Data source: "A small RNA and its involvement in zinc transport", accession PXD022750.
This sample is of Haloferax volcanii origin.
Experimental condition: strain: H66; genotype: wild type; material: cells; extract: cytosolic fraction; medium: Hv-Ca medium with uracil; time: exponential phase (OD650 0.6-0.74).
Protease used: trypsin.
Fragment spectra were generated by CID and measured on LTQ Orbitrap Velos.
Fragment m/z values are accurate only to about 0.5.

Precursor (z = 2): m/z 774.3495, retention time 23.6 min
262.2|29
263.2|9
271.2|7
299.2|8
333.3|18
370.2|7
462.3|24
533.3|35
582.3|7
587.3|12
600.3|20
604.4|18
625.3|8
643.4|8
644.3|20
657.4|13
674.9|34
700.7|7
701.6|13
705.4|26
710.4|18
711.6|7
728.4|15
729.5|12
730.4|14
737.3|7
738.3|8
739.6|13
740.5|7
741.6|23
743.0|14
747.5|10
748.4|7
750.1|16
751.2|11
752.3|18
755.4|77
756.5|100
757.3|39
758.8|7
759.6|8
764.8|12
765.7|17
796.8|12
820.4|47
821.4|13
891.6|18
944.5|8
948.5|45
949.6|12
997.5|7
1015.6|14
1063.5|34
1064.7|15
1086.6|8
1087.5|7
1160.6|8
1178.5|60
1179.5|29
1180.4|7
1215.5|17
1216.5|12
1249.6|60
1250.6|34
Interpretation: GAAVADDGADTAAESAR, probability 0.99
Theoretical neutral mass: 1546.6859 Da | Share of listed intensity explained: 57% | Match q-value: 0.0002 | Precursor neutral mass: 1546.684 Da | Order not shown by the fragments: G1-A3, S15-R17
Annotated peaks:
- a4, 271.2
- b4, 299.2
- y3, 333.3
- b5, 370.2
- y4, 462.3
- y5, 533.3
- b7-H2O, 582.3
- y6-NH3, 587.3
- b7, 600.3
- y6, 604.4
- y13++, 625.3
- b8, 657.4
- y14++, 674.9
- y7, 705.4
- y15++ or b9-H2O, 710.4
- b9, 728.4
- y8, 820.4
- y8 isotope, 821.4
- y9, 891.6
- b11, 944.5
- y10, 948.5
- y10 isotope, 949.6
- b12-H2O, 997.5
- b12, 1015.6
- y11, 1063.5
- y11 isotope, 1064.7
- b13, 1086.6
- b13 isotope, 1087.5
- y12, 1178.5
- y12 isotope, 1179.5
- b14, 1215.5
- b14 isotope, 1216.5
- y13, 1249.6
- y13 isotope, 1250.6